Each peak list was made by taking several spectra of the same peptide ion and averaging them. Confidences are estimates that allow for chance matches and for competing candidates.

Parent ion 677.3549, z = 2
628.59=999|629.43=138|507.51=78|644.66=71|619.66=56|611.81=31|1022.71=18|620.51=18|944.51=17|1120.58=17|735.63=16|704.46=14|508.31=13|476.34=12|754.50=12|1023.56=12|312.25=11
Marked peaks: b3-98 (312.25), y4 (476.34), y9-98^2+ (507.51), y10-18^2+ (611.81), prec-98^2+ (628.59), b9-98 (1022.71), b9-98 isotope (1023.56), b9 (1120.58)
Sequence: IES[Phospho]LKNILESK (secure)
PTMs: phosphorylation on S3
Chemical formula: C56H101N14O22P
Intensity explained: 77%
Residues whose order the peaks leave open: I1-I7, L8-E9, S10-K11

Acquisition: The sample was sourced from Plasmodium falciparum. The spectra were recorded with CID fragmentation. Low-resolution MS/MS; allow 0.5 m/z on fragment masses.